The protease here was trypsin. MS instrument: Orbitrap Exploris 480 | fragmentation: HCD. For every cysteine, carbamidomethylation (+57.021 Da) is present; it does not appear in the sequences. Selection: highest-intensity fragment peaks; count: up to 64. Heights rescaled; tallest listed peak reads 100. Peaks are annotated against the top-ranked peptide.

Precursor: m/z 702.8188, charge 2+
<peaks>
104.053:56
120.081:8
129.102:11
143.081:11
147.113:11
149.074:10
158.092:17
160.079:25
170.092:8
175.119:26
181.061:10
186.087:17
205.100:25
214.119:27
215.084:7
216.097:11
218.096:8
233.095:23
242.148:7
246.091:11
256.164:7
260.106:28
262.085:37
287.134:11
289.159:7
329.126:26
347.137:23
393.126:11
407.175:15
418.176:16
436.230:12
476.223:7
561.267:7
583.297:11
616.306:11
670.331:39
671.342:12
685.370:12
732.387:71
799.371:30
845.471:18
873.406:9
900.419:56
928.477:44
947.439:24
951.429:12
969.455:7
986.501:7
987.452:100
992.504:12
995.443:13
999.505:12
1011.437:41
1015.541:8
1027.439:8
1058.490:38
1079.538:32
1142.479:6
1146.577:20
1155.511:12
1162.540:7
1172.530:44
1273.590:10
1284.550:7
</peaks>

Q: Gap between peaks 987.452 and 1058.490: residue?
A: Observed 71.038, residue mass 71.037, matched to alanine (A).

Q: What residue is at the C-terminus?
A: Arginine, written R.

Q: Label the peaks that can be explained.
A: 175.119 y1 +R, 289.159 y2 +N, 436.230 y3 +F, 583.297 y4 +F, 670.331 y5 +S, 799.371 y6 +E, 900.419 y7 +T, 987.452 y8 +S, 1058.490 y9 +A, 1172.530 y10 +N, 1273.590 y11 +T, 233.095 b2 +MT, 347.137 b3 +N, 418.176 b4 +A, 158.092 y1-NH3, 1155.511 y10-NH3, 215.084 b2-H2O, 329.126 b3-H2O, 205.100 a2, 186.087 internal-NA, 216.097 internal-TN, 287.134 internal-TNA, 104.053 immonium M, 120.081 immonium F

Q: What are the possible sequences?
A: MTNASTESFFNR, 90%
Probable second peptide in the scan: AAALSM[+15.9949]IPTSTGAAK (2+), giving 143.081 b2, 147.113 y1, 214.119 b3, 561.267 b6, 732.387 y8, 845.471 y9, 992.504 y10, 1079.538 y11